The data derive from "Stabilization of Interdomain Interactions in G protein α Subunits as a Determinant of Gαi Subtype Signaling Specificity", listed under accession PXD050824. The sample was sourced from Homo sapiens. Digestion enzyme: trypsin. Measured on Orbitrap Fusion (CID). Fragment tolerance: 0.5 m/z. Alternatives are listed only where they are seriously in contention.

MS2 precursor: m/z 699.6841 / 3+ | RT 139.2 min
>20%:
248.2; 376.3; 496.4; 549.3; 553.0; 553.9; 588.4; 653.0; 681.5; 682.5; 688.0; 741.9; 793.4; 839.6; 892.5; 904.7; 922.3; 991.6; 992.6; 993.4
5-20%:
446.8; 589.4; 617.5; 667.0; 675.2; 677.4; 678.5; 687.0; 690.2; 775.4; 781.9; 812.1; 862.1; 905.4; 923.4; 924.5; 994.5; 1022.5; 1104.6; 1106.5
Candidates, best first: {"(tmt)-LSAYDLVLAEDEEMNR": "90%"}
Monoisotopic mass: 2096.0299 Da | Precursor error: +0.3 ppm | Explained intensity: 52% | Bonds covered: 7 of 15 | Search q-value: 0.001 | From protein: Guanine nucleotide-binding protein G(i) subunit alpha-2 (GNAI2, P04899) | Position in protein: 228-243 | Species: Homo sapiens | Termini: one end was not made by the enzyme
Assigned peaks:
y4+: 549.3
y6+: 793.4
y7+: 922.3
y8+: 993.4
y9+: 1106.5
b6+: 892.5
b7+: 991.6
b8+: 1104.6
b8++: 553.0
b9++: 588.4
b10++: 653.0
b13++: 839.6
b12++ or y6-H2O+: 775.4
y7-NH3+ or b14++: 905.4
y7+ isotope: 923.4
b7+ isotope: 992.6
y8+ isotope: 994.5